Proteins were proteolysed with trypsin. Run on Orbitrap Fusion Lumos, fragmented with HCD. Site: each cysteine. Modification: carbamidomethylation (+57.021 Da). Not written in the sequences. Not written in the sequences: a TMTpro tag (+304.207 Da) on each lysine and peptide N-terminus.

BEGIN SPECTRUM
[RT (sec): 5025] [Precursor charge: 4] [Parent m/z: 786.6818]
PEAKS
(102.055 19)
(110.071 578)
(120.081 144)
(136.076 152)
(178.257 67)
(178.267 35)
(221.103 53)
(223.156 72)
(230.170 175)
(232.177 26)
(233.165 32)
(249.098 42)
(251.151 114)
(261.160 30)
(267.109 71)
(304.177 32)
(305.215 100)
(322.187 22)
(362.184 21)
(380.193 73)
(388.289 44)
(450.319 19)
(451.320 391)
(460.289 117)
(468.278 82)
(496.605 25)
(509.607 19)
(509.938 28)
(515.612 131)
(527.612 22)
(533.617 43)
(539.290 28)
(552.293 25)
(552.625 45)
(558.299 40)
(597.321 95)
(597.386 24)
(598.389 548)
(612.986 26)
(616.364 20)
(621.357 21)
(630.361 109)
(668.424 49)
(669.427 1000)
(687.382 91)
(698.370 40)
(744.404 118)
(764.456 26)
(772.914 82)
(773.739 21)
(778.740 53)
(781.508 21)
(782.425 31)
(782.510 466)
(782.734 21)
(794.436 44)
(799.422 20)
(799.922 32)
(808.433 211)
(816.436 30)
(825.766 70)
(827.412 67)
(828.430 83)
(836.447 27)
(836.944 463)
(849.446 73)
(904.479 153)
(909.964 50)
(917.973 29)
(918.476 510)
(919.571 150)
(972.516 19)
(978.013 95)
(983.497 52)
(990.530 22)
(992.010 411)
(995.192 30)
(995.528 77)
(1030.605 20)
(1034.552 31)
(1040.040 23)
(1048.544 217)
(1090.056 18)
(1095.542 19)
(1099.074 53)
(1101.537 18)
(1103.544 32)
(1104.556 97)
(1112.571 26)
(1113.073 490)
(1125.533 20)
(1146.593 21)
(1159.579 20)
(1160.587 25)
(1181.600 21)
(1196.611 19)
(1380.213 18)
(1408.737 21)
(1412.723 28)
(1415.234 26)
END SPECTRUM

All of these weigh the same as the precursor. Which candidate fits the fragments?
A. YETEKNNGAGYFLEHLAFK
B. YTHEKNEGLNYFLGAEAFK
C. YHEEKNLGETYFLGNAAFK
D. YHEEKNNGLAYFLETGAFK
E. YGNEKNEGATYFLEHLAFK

Which one? A, YETEKNNGAGYFLEHLAFK.

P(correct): 99%
Explained peaks: {"y3": 669.427, "Imm-H": 110.071, "y2": 598.389, "b11 2+": 918.476, "b14 2+": 1113.073, "y4": 782.510, "b10 2+": 836.944, "b12 2+": 992.010, "y1": 451.320, "b13 2+": 1048.544, "b9 2+": 808.433, "Imm-Y": 136.076, "y5": 919.571, "Imm-F": 120.081, "b7 2+": 744.404, "y5 2+": 460.289, "internal HL": 251.151, "b5 2+": 630.361, "cleaved tag": 305.215, "b14-NH3 2+": 1104.556, "b2": 597.321, "b6 2+": 687.382, "b10-NH3 2+": 828.430, "b8 2+": 772.914, "b1": 468.278, "internal LEH": 380.193, "b17 3+": 849.446, "internal HL-CO": 223.156, "internal EH": 267.109, "b16 3+": 825.766, "b4": 827.412, "b12-NH3 2+": 983.497, "b11-NH3 2+": 909.964, "internal EH-H2O": 249.098, "b3": 698.370, "internal FL-CO": 233.165, "b9-NH3 2+": 799.922, "precursor-NH3 4+": 782.425, "internal FL": 261.160, "b13-NH3 2+": 1040.040, "internal HLA": 322.187, "internal LEH-H2O": 362.184, "b15 2+": 1181.600, "b5-H2O 2+": 621.357, "y6-H2O": 1030.605, "b9-H2O 2+": 799.422, "Imm-E": 102.055}